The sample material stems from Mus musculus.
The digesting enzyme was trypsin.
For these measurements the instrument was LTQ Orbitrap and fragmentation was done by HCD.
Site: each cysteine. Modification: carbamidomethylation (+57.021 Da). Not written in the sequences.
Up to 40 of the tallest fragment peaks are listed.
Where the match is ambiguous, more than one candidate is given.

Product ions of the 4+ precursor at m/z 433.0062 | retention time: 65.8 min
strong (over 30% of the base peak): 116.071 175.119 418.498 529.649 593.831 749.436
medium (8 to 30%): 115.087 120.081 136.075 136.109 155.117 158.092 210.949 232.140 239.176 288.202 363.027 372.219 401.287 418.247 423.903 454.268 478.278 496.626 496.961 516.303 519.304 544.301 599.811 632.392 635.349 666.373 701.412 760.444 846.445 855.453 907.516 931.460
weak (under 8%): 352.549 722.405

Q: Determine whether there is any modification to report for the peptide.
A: Yes. On the peptide: dimethylation on the N-terminus, dimethylation on K3 and dimethylation on K7.

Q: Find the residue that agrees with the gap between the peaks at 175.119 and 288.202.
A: Taking the difference yields 113.083, in agreement with leucine or isoleucine (L/I), residue mass 113.084.

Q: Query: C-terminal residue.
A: Arginine (R)

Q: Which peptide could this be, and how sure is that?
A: {"(+28.03)-NVK(+28.03)SLEK(+28.03)VCADLIR": 0.90}

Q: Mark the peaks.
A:
529.649 → y13+++
175.119 → y1
401.287 → y3
666.373 → y11++
496.961 → y12+++ 13C
496.626 → y12+++
115.087 → a1
288.202 → y2
158.092 → y1-NH3
846.445 → y7

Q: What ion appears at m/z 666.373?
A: The peak at m/z 666.373 is assigned to y11++, which represents the last 11 residues (SLEKVCADLIR), charge 2+.

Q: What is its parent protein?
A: Small ribosomal subunit protein uS10 (Rps20, P60867), residues 28 to 41.

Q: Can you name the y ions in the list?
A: y1, y2, y3, y7, y11, y12 and y13.

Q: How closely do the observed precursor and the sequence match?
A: Expected m/z 433.0065; deviation -0.6 ppm.